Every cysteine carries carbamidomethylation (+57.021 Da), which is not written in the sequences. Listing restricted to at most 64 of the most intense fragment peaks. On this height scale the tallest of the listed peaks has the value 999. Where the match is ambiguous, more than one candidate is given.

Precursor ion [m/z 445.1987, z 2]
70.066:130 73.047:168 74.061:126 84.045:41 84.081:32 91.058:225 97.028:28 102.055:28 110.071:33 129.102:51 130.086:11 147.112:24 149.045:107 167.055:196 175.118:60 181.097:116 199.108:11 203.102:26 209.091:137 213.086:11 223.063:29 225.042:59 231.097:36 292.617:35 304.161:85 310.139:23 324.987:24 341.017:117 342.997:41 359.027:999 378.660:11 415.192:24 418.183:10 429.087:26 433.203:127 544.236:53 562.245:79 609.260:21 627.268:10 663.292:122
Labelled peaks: 175.12 -> y1 +R | 304.16 -> y2 +E | 433.20 -> y3 +E | 562.25 -> y4 +E | 663.29 -> y5 +T | 415.19 -> y3-18 | 544.24 -> y4-18 | 209.09 -> b2-18 | 310.14 -> b3-18 | 102.06 -> a1 | 199.11 -> a2 | 70.07 -> immonium P | 74.06 -> immonium T | 84.05 -> immonium E-18
Suggested sequence: EPTEEER
Confidence: 0.99
Runners-up: none
Modifications: none; Chemical formula: C35H56N10O17; Calculated monoisotopic mass: 888.3825 Da; Precursor error: +0.4 ppm; Intensity explained: 30%; Bonds covered: 5 of 6; Observed mass: 888.383 Da; Residues whose order the peaks leave open: E1-P2

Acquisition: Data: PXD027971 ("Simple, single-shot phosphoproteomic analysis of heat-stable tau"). The study covers Macaca mulatta and Rattus norvegicus. Digestion enzyme: trypsin. Mass spectrometer used: Q Exactive.